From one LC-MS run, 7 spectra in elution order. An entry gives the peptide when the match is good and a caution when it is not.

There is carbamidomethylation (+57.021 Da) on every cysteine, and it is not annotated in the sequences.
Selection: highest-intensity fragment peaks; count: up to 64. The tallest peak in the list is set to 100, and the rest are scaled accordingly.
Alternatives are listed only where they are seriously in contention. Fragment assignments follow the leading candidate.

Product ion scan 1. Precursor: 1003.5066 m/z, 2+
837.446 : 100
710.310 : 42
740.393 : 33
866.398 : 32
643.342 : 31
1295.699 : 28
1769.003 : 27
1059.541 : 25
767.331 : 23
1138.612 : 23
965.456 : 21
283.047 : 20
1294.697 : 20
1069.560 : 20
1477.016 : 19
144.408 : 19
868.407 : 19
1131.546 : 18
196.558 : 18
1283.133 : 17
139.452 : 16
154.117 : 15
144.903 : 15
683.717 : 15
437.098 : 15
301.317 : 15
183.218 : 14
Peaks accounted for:
1138.612 y10
868.407 b8
965.456 b9 +P
First choice: TNEEVTPPPQAQAPQRSR - uncertain, 60%

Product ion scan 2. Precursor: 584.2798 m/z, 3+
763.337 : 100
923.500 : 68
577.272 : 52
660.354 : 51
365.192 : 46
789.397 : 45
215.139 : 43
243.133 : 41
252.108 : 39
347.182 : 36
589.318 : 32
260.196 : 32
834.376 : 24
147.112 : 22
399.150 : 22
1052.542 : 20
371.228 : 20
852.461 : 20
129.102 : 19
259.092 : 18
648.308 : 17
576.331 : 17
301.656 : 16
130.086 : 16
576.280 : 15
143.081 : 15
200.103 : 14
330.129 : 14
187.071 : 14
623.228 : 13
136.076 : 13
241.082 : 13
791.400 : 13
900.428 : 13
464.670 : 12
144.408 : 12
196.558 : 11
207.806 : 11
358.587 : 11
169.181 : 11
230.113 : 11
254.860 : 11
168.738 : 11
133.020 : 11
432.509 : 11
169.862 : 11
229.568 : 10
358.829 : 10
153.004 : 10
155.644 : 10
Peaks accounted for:
147.112 y1 +K
260.196 y2 +I
589.318 y5 +AEE
660.354 y6 +A
789.397 y7 +E
252.108 b2 +HN
365.192 b3 +L
577.272 b5 +PD
648.308 b6 +A
763.337 b7 +D
834.376 b8 +A
129.102 y1-H2O
130.086 y1-NH3
371.228 y3-H2O
900.428 y8-NH3
347.182 b3-H2O
143.081 int AA
187.071 int DA
200.103 int AQ
215.139 int EI-CO
241.082 int EE-H2O
243.133 int EI
259.092 int EE
330.129 int AEE
399.150 int PDAD
First choice: HNLPDADAQEAAEEIK - secure, 99%
Precursor error: +0.4 ppm; Protein match: Glycerate kinase (GLYCTK, A0A671W8V3); Location: 139-154; Order not shown by the fragments: H1-N2, P4-D5, A12-E14

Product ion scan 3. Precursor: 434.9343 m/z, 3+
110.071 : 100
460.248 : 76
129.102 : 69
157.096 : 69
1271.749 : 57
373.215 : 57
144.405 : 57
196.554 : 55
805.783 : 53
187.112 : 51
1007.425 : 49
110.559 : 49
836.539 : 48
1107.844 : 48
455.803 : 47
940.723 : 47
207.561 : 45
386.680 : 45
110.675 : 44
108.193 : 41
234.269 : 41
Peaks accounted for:
373.215 y3 +PTR
187.112 y3²⁺
460.248 y4 +S
157.096 b2 +GV
129.102 a2
110.071 imm. H
First choice: GVLHPLIISPTR - probable, 90%
Precursor error: -0.7 ppm; Protein match: Xanthine dehydrogenase/oxidase (LOC115577014, A0A671YSL1); Location: 268-279; Order not shown by the fragments: G1-V2, L3-I8, P10-R12

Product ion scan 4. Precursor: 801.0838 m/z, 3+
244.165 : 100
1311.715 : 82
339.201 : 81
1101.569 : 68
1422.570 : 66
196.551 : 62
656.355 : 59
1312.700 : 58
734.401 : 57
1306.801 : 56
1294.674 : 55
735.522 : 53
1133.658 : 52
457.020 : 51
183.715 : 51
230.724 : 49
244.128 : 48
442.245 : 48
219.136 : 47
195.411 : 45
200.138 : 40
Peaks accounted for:
244.165 y2 +PK
1101.569 y10
1311.715 y12 +PI
656.355 y12²⁺
244.128 b2 +DK
1294.674 y12-NH3
339.201 b3-H2O
First choice: DKIEFIDAGTPITNTHYIGAPK - uncertain, 60%

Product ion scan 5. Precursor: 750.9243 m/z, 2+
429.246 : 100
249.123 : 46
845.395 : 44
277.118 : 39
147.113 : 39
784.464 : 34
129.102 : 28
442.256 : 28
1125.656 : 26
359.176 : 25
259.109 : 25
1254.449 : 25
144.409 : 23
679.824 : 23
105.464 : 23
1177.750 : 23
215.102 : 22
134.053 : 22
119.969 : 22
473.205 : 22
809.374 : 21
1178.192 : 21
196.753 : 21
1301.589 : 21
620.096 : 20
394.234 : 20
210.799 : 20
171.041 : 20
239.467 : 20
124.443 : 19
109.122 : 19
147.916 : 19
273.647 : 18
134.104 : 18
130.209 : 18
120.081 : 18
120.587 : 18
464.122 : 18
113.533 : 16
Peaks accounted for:
147.113 y1 +K
429.246 y4 +PGQ
784.464 y7 +NLK
1125.656 y10 +DLL
277.118 b2 +EF
129.102 y1-H2O
259.109 b2-H2O
473.205 b4-H2O
249.123 a2
120.081 imm. F
First choice: EFVDLLNLKPGQK - probable, 90%
Precursor error: -0.5 ppm; Protein match: phosphoethanolamine N-methyltransferase (pmt, A0A671VYI3); Location: 273-285; Order not shown by the fragments: E1-F2, D4-L6, N7-K9, P10-Q12

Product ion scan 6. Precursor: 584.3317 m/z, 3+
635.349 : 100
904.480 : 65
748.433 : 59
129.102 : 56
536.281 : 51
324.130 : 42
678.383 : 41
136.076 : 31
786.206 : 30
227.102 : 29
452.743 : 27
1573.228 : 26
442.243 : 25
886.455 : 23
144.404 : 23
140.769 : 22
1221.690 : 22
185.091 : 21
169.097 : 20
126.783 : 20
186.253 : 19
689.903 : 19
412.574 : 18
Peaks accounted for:
678.383 y6
904.480 y8 +PE
452.743 y8²⁺
324.130 b3 +GHE
536.281 b5 +VL
635.349 b6 +V
748.433 b7 +L
129.102 y1-H2O
227.102 int PE
First choice: GHEVLVLVPESSLLMK - probable, 90%
Precursor error: +1.9 ppm; Protein match: UDP-glucuronosyltransferase (UGT1A1, A0A671XNX3); Location: 53-68; Order not shown by the fragments: G1-E3, V4-L5, P9-E10, S11-K16

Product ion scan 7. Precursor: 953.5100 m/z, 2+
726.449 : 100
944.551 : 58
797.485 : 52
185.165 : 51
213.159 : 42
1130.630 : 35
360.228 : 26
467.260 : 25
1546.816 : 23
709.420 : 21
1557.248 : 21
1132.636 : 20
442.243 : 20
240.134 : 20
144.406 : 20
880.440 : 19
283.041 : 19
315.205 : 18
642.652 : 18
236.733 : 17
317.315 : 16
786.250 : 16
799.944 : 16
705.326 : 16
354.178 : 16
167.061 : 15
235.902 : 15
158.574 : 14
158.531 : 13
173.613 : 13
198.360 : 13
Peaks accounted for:
726.449 y7
797.485 y8 +A
944.551 y9 +F
1130.630 y10 +W
213.159 b2 +VI
360.228 b3 +F
709.420 y7-NH3
185.165 a2
240.134 int APA
354.178 int PAAN
467.260 int PAANL
First choice: VIFATDEWFAPAANLLK - probable, 90%
Precursor error: +1.0 ppm; Order not shown by the fragments: V1-I2, A4-E7, P11-K17

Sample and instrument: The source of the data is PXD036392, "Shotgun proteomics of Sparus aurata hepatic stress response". Sample species: Sparus aurata. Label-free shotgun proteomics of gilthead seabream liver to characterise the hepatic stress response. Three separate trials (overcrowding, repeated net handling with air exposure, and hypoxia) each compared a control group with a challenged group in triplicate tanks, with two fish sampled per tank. The sample: material: liver; trial: overcrowding; time: 54 days. Cleaved with trypsin. Source instrument: Q Exactive.